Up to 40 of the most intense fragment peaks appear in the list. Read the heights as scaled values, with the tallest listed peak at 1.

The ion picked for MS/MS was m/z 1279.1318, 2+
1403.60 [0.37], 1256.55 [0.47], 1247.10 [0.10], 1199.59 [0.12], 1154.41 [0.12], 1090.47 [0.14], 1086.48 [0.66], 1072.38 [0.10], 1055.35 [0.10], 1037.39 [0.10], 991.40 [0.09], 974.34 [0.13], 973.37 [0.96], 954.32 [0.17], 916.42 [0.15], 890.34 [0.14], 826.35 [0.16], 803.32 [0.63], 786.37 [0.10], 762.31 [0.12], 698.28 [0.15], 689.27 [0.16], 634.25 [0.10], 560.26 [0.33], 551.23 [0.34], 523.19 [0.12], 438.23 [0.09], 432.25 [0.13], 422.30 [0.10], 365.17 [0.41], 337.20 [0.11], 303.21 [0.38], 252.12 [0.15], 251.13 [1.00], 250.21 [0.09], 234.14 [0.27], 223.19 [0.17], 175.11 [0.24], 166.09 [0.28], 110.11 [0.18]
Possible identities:
1) IHNGEM[Oxidation]QQTVFGILGINEQEQR (0.99)
Calculated mass: 2556.2391 Da; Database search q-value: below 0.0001; Measured neutral mass: 2556.249 Da; Residues whose order the peaks leave open: I1-H2
Assignments: Imm-H 110.11, y1+ 175.11, a2+ 223.19, b2-NH3+ 234.14, b2+ 251.13, y2+ 303.21, a3+ 337.20, b3+ 365.17, b4+ 422.30, y3+ 432.25, a5+ 523.19, b5+ 551.23, y4+ 560.26, y5+ 689.27, b6+ 698.28, y6-NH3+ 786.37, y6+ 803.32, b7+ 826.35, y7+ 916.42, b8+ 954.32, y8+ 973.37, y8+ isotope 974.34, b9-H2O+ 1037.39, b9+ 1055.35, y9+ 1086.48, b10+ 1154.41, y10+ 1199.59, y11+ 1256.55, y12+ 1403.60

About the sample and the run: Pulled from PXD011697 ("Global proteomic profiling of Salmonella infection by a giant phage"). The origin of the sample is Salmonella phage SPN3US. The digesting enzyme was trypsin. MS/MS acquired on Orbitrap Fusion Lumos. Low-resolution MS/MS; allow 0.5 m/z on fragment masses.